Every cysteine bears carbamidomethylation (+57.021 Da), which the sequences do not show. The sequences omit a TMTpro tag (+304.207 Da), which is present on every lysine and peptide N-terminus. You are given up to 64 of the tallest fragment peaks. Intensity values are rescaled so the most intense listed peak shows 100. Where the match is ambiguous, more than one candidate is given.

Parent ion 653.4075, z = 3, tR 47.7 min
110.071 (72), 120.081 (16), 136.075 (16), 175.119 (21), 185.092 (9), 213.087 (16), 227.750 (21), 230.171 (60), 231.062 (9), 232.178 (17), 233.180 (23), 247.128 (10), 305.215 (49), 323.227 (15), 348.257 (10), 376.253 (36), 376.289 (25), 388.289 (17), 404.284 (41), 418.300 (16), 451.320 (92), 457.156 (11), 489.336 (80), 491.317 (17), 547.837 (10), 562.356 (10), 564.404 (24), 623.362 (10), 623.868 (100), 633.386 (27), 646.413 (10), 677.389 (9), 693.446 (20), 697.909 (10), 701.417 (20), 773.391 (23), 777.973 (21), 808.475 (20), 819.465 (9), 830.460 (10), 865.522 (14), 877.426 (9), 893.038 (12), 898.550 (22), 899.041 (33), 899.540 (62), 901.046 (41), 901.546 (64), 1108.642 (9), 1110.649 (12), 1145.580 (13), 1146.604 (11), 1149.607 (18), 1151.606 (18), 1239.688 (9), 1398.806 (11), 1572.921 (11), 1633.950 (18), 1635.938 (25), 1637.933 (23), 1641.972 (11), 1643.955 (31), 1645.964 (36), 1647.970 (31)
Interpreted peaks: 451.320 y1, 564.404 y2, 693.446 y3, 808.475 y4, 777.973 y8++, 404.284 b1, 491.317 b2, 633.386 b6++, 697.909 b7++, 701.417 b4-NH3, 376.289 a1, 305.215 tag ion
What it could be: {"VSINKDELK": 0.99}
Elemental formula: C69[13C]21H155N15[15N]6O25 | Theoretical neutral mass: 1957.2030 Da | Bond coverage: 6 of 8 | Source protein: Negative elongation factor C/D (NELFCD, Q8IXH7) | Residues: 376-384 | Residues the ladder does not order: I3-K5

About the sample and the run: Sample from Homo sapiens. The sample: material: cells. enzyme=trypsin. Fragmentation type: HCD.